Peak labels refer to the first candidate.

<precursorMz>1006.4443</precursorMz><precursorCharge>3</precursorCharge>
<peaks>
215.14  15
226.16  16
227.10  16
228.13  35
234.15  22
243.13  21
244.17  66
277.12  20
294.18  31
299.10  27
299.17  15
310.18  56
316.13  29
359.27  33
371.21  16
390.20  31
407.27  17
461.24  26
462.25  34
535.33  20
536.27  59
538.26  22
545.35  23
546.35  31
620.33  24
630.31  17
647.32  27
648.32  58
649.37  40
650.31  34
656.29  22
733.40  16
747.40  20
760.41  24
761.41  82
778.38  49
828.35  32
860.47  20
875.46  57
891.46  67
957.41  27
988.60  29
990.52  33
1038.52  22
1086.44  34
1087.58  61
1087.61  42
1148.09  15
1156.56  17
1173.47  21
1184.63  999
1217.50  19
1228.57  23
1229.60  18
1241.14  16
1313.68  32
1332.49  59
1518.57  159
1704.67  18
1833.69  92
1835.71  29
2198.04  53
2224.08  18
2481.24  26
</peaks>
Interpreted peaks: {"y10": 1184.63, "b12": 1518.57, "b14": 1833.69, "y7": 891.46, "y9": 1087.58, "y4": 536.27, "b10": 1332.49, "y11-H2O++": 648.32, "y2": 310.18, "y6": 778.38, "PPVIQN internal": 649.37, "b8": 1086.44, "y5": 650.31, "y8": 990.52, "b6": 828.35, "y11": 1313.68, "PPV internal": 294.18, "EW internal": 316.13, "b7": 957.41, "b5": 656.29, "PPVIQ internal": 535.33, "b9": 1217.50, "b13": 1704.67, "PPVI internal": 407.27, "b4-NH3++": 227.10, "b2": 226.16}
Rank 1: KPEDWD[Carbamidomethyl]EEMDGEWEPPVIQNPEYK 0.55; alternatively KPED[Carbamidomethyl]WDEEMDGEWEPPVIQNPEYK 0.10; alternatively KPE[Carbamidomethyl]DWDEEMDGEWEPPVIQNPEYK 0.10; alternatively [Carbamidomethyl]-KPEDWDEEMDGEWEPPVIQNPEYK 0.05
The peaks do not settle the modification site.

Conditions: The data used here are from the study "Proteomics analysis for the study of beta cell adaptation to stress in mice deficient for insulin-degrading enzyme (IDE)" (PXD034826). Source species: Mus musculus. The sample: strain: NOD; material: pancreatic islets. The protease used was trypsin. Tandem mass spectra were obtained on timsTOF. Note that fragments of known charge are reported as if singly charged.